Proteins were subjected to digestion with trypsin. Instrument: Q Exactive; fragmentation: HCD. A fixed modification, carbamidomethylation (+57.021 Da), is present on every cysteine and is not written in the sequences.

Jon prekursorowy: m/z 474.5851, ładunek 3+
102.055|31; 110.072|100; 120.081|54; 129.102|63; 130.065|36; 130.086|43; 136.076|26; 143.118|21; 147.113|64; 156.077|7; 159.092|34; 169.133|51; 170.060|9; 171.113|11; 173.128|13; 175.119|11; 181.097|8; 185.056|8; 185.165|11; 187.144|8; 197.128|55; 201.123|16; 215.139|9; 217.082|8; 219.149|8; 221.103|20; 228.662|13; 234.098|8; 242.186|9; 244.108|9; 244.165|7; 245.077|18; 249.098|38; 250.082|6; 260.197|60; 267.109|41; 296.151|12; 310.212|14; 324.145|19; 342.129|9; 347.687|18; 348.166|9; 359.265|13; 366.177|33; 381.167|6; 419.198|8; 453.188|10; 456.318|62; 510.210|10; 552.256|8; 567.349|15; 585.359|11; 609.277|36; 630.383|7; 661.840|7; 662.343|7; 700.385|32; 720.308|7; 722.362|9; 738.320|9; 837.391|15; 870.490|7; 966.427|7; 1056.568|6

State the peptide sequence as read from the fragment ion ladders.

Neutral precursor mass: 1420.733 Da, from m/z 474.5851 at charge 3+.

Here is the y series, read from the C-terminus and starting from water plus a proton (19.018):
y1 147.113: +128.095 = K
y2 260.197: +113.084 = L/I
y3 359.265: +99.068 = V
y4 456.318: +97.053 = P
y5 585.359: +129.041 = E
y6 700.385: +115.026 = D
y8 870.490: +170.105 = maybe A + V, or G + L/I; order not shown
y9 1056.568: +186.078 = W
End of the y ladder to MH+: 365.17 = residues left unassigned

Beginning at a proton (1.007), read the b ions from the N-terminus:
b? 366.177: +365.170 = residues left unassigned
b? 552.256: +186.079 = W
b? 609.277: +57.021 = G
b? 722.362: +113.085 = L/I
b? 837.391: +115.029 = D
b? 966.427: +129.036 = E

These steps get as far as [gap 365.170]WGLDEPVLK, leaving the gaps open. L = Leu or Ile.

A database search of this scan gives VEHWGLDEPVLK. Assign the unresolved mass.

Gap 365.170 -> VEH (365.170)
Total: 1420.735 Da calculated, 1420.733 Da from the precursor.

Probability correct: 99%
Ions assigned: imm E = 102.055, imm H = 110.072, y1-H2O = 129.102, y1-NH3 = 130.086, GL-CO internal = 143.118, y1 = 147.113, imm W = 159.092, PV-CO internal = 169.133, GL internal = 171.113, PV internal = 197.128, a2 = 201.123, DE-CO internal = 217.082, y4²⁺ = 228.662, y2-H2O = 242.186, WG internal = 244.108, DE internal = 245.077, EH-H2O internal = 249.098, y2 = 260.197, EH internal = 267.109, HW-CO internal = 296.151, PVL internal = 310.212, HW internal = 324.145, DEP internal = 342.129, b3-H2O = 348.166, y3 = 359.265, b3 = 366.177, HWG internal = 381.167, b7²⁺ = 419.198, EHW internal = 453.188, y4 = 456.318, EHWG internal = 510.210, b4 = 552.256, y5-H2O = 567.349, y5 = 585.359, b5 = 609.277, y11²⁺ = 661.840, y11²⁺ M+1 = 662.343, y6 = 700.385, b6 = 722.362, b7 = 837.391, y8 = 870.490, b8 = 966.427, y9 = 1056.568